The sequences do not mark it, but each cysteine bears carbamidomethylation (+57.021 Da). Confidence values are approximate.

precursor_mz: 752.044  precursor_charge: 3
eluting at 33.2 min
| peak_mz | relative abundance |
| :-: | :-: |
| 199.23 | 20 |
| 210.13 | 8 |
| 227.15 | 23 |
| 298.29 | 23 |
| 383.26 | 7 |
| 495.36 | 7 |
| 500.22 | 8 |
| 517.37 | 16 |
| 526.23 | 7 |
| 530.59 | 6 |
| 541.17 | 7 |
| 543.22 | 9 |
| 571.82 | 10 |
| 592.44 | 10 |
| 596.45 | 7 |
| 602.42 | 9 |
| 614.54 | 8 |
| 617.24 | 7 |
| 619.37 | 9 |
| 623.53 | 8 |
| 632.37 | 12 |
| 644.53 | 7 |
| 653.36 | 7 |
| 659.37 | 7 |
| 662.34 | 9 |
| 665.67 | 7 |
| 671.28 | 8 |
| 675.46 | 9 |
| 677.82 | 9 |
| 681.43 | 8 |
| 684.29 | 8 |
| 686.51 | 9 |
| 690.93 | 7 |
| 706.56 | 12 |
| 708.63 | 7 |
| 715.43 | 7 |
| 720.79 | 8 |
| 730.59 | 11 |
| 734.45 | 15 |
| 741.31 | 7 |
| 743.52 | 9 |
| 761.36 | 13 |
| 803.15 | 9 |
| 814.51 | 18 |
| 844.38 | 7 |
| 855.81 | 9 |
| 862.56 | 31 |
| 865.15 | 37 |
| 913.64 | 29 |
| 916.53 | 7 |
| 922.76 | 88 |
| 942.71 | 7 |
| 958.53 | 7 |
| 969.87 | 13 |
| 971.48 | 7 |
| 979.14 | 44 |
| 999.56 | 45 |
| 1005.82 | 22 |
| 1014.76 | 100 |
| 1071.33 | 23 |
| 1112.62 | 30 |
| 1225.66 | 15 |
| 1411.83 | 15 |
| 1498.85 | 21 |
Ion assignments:
199.23 → a2
227.15 → b2
298.29 → b3
517.37 → y4
571.82 → b11++
619.37 → b12-H2O++
632.37 → y5
653.36 → y17+++
677.82 → y11++
706.56 → y12++
761.36 → y6
803.15 → b15-H2O++
814.51 → y14++
844.38 → y7-H2O
862.56 → y7
865.15 → y15++
913.64 → y16-H2O++
922.76 → y16++
979.14 → y17++
999.56 → y8
1014.76 → y18++
1071.33 → y19++
1112.62 → y9
1225.66 → y10
1411.83 → y12
1498.85 → y13
Rank 1: ILAIDTESGELLHTEDVNER (prob. 0.99)
Elemental formula: C95H156N26O37 | Bond coverage: 16 of 19 | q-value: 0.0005 | Precursor neutral mass: 2253.110 Da | Order taken from the database: V17-R20

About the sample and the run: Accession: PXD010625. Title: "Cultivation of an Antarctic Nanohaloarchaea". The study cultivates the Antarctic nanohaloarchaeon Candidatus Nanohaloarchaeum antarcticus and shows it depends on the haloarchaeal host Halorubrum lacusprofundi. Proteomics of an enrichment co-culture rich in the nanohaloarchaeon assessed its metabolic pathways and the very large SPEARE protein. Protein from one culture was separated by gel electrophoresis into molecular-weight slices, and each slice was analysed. Sample details: run type: fraction series; organism: Candidatus Nanohaloarchaeum antarcticus with Halorubrum lacusprofundi (enrichment co-culture); material: cells (whole cell protein extract); extract: SDS-PAGE gel slice, in-gel trypsin digest; fraction: gel slice 175-315 kDa. The peptides result from digestion with trypsin. The peptides were measured on Orbitrap Fusion Lumos. Fragments were measured at unit resolution, so match them within 0.5 m/z.